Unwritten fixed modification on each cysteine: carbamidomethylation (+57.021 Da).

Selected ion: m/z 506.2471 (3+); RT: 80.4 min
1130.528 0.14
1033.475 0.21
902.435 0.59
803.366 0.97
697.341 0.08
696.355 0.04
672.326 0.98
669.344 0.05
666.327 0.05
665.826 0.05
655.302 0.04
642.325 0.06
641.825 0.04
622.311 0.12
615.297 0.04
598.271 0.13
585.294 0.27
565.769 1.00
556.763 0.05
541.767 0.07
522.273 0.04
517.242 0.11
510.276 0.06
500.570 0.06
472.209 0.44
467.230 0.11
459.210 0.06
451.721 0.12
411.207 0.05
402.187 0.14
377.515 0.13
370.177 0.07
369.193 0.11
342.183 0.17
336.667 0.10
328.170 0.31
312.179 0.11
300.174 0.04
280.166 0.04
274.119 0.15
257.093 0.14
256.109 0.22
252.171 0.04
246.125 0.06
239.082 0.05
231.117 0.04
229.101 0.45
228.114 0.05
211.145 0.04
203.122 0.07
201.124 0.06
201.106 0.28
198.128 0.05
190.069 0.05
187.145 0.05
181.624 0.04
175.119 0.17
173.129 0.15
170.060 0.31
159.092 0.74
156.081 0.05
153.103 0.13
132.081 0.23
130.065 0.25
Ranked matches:
- WSLPMVMSICHR (firm)
Mods: only the fixed ones
Monoisotopic mass: 1515.7149 Da
Error: +3.0 ppm
Cleavages seen: 11 of 11
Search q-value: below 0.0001
Peak assignments: 159.092 = W immonium, 173.129 = internal SL-CO, 175.119 = y1, 201.106 = internal PM-CO, 201.124 = internal SL, 203.122 = internal MV-CO, 211.145 = internal LP, 229.101 = internal PM, 231.117 = internal MV, 246.125 = a2, 256.109 = b2-H2O, 274.119 = b2, 312.179 = y2, 328.170 = internal PMV, 336.667 = y5++, 342.183 = internal LPM, 369.193 = b3-H2O, 377.515 = y9+++, 402.187 = y6++, 451.721 = y7++, 459.210 = internal PMVM, 472.209 = y3, 500.570 = prec-NH3+++, 517.242 = y8++, 556.763 = y9-H2O++, 565.769 = y9++, 585.294 = y4, 615.297 = b5, 622.311 = y10++, 655.302 = y5-NH3, 665.826 = y11++, 666.327 = y11++ isotope, 672.326 = y5, 696.355 = b6-H2O, 803.366 = y6, 902.435 = y7, 1033.475 = y8, 1130.528 = y9

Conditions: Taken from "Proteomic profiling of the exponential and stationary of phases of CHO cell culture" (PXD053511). The biological material was derived from Cricetulus griseus. Recorded for this sample: strain: CHO-K1GS (non-antibody producing); material: cell pellet; medium: CD FortiCHO with 4 mM L-glutamine; treatment: cycloheximide before harvest; dose: 100 µg/ml for 5 min; time: 96 h (exponential phase). Cleaved with trypsin. Measured on Orbitrap Eclipse (HCD).